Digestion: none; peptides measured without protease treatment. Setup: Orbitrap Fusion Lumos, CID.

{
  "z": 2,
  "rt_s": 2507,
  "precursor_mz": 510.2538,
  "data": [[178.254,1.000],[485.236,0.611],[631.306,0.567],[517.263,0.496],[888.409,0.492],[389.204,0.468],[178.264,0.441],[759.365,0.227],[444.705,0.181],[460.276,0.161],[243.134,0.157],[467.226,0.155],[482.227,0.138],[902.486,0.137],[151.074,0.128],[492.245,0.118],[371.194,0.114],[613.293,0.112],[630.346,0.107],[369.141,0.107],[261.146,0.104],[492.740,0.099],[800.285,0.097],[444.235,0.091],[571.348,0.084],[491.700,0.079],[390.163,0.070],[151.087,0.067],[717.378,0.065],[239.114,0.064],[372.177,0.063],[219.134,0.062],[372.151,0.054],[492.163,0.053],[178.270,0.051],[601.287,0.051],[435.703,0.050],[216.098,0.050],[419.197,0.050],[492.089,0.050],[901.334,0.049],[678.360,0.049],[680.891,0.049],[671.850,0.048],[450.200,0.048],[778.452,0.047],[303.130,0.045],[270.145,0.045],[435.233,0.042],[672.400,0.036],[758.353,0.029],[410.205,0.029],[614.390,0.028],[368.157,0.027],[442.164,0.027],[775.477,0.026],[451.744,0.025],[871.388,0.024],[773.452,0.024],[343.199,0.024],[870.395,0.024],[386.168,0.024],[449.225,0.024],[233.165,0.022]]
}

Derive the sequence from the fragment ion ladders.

The 2+ precursor ion, m/z 510.2538, has neutral mass 1018.493 Da.

Reading from the C-terminal end, the y series starts at water plus a proton (19.018):
y2 261.146: +242.128 = a gap that fits E + L/I, or K + N (order open)
y3 389.204: +128.058 = Q
y4 517.263: +128.059 = Q
y5 630.346: +113.083 = L/I
y6 717.378: +87.032 = S
From: last y ion; to: whole peptide (MH+); difference: 302.12 = a gap, not read here

b series (read from the N-terminus; start 1.007, a proton):
b2 216.098: +215.091 = a gap that fits N + T, or Q + S (order open)
b3 303.130: +87.032 = S
b4 390.163: +87.033 = S
b6 631.306: +241.143 = a gap that fits L/I + Q (order open)
b7 759.365: +128.059 = Q
b8 888.409: +129.044 = E
From the final b ion to the full peptide (MH+, water subtracted): 113.08 = L/I

The steps fix [215.091]SSLQQEL, where a mass stands for residues that they leave open. L stands for leucine or isoleucine, which have the same mass.

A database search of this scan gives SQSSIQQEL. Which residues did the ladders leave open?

The gap of 215.091 is SQ, calculated 215.091.
The whole peptide comes to 1018.493 Da, against 1018.493 measured.

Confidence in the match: near certain
Identified fragments: 261.146 (y2 +EL), 389.204 (y3 +Q), 517.263 (y4 +Q), 630.346 (y5 +I), 717.378 (y6 +S), 216.098 (b2 +SQ), 303.130 (b3 +S), 390.163 (b4 +S), 631.306 (b6 +IQ), 759.365 (b7 +Q), 888.409 (b8 +E), 243.134 (y2-18), 371.194 (y3-18), 372.177 (y3-17), 372.151 (b4-18), 485.236 (b5-18), 613.293 (b6-18), 870.395 (b8-18), 871.388 (b8-17), 368.157 (int(QQE-18)), 386.168 (int(QQE))